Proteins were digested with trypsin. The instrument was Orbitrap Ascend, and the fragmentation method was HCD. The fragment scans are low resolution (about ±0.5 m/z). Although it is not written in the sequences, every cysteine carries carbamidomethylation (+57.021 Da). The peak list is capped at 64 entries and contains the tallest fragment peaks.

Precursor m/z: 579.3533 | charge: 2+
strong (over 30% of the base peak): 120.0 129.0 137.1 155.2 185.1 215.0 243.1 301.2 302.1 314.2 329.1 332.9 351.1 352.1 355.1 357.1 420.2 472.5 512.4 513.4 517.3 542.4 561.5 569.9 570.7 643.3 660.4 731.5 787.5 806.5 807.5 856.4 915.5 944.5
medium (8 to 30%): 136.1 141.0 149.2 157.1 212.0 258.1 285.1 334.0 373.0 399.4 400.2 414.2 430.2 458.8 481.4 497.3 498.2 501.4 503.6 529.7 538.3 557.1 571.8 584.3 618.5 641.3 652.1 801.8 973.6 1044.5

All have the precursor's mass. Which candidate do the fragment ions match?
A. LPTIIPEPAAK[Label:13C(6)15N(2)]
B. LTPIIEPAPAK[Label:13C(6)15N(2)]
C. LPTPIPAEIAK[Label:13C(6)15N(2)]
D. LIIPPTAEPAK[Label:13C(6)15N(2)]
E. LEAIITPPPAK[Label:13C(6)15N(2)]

E.

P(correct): 99%
Peak annotations: 517.3 y5+ | 137.1 y1-H2O+ | 314.2 b3+ | 243.1 b2+ | 731.5 y7+ | 420.2 y4+ | 570.7 p-H2O++ | 155.2 y1+ | 915.5 y9+ | 215.0 a2+ | 458.8 y9++ | 641.3 b6+ | 618.5 y6+ | 1044.5 y10+